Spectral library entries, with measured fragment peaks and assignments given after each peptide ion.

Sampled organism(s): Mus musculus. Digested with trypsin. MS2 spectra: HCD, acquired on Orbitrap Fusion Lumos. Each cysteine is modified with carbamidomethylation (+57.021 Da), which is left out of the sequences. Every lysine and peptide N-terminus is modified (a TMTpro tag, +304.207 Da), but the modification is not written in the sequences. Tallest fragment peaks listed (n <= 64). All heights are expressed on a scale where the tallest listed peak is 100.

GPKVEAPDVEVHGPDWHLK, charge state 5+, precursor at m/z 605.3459
102.055 7 E immonium
110.071 56 H immonium
159.092 7 W immonium
175.119 5
178.262 12
195.088 7 int. HG
199.108 20
213.087 14 int. PD
227.103 29
230.171 18
246.128 15
274.122 9
290.082 5
296.125 9
305.215 21 cleaved tag
312.155 6 int. PDV
323.226 6
324.146 10 int. WH
351.236 14 y3(2+)
359.138 7
362.237 7 b1
387.134 56
388.288 19
404.284 6
407.168 11 int. HGPD
409.208 10
435.763 7 y4-NH3(2+)
441.199 6 int. PDVE
444.276 10 y4(2+)
446.300 24 b3(2+)
451.321 100 y1
472.222 8
495.834 22 b4(2+)
500.218 11
550.316 6 y6(2+)
555.786 5
560.356 33 b5(2+)
562.352 9
564.405 46 y2
565.253 5
578.826 20 y7(2+)
579.378 6
580.364 46
593.248 6
595.874 39 b6(2+)
612.332 9
618.416 8
647.356 18 y8(2+)
659.409 8
677.418 13
701.467 10 y3
701.915 53 b8(2+)
708.425 9
710.401 8
711.405 77
712.728 11 b15(3+)
725.415 10
751.448 15 b9(2+)
815.970 38 b10(2+)
824.490 24
865.501 12 b11(2+)
887.542 5 y4
984.520 25
1156.642 8 y7
Confidence: 0.99